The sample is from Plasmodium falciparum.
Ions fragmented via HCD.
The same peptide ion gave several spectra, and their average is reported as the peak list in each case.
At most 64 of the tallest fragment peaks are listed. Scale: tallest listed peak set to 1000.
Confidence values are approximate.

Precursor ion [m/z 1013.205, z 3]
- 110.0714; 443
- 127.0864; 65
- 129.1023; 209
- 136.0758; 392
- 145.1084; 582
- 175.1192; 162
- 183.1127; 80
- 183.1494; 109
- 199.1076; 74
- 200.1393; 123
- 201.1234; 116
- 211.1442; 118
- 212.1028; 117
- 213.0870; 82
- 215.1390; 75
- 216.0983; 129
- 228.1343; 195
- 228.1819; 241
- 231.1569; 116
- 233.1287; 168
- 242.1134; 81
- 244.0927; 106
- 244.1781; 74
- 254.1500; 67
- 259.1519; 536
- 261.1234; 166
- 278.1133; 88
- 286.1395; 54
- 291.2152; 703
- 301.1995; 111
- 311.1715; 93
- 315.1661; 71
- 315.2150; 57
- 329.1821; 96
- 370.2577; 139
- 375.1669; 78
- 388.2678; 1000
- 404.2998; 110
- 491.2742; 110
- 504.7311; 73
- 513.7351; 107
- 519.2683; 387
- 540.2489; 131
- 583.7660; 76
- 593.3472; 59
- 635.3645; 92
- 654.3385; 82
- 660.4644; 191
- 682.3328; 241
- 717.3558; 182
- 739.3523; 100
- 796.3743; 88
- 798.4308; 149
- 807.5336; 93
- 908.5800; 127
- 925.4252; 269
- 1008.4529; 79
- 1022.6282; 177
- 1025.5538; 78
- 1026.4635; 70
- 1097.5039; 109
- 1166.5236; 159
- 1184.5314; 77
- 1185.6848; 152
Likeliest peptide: (+144.10)-NPYYGGETASLNLTNLYNTFK(+144.10)PK(+144.10), 99%
Modified residues: an iTRAQ 4-plex tag on the N-terminus, an iTRAQ 4-plex tag on K21 and an iTRAQ 4-plex tag on K23; Chemical formula: C131[13C]9H213N32[15N]3O40; Calculated mass: 3036.5922 Da
Fragment annotation: 136.08 = Imm-Y | 145.11 = cleaved tag | 183.11 = internal SL-H2O | 200.14 = internal LN-CO | 201.12 = internal SL | 215.14 = internal LT | 216.10 = internal TN | 228.13 = internal LN | 231.16 = a1 | 233.13 = internal PY-CO | 244.09 = internal GGE | 259.15 = b1 | 261.12 = internal PY | 278.11 = internal YN | 291.22 = y1 | 311.17 = internal NLT-H2O | 315.17 = internal SLN | 329.18 = internal NLT | 370.26 = y2-H2O | 388.27 = y2 | 491.27 = a3 | 519.27 = b3 | 593.35 = y7 2+ | 635.36 = internal NTFK(+144.10) | 654.34 = a4 | 660.46 = y3 | 682.33 = b4 | 739.35 = b5 | 796.37 = b6 | 807.53 = y4 | 908.58 = y5 | 925.43 = b7 | 1008.45 = b8-H2O | 1022.63 = y6 | 1026.46 = b8 | 1097.50 = b9 | 1166.52 = b10-H2O | 1184.53 = b10 | 1185.68 = y7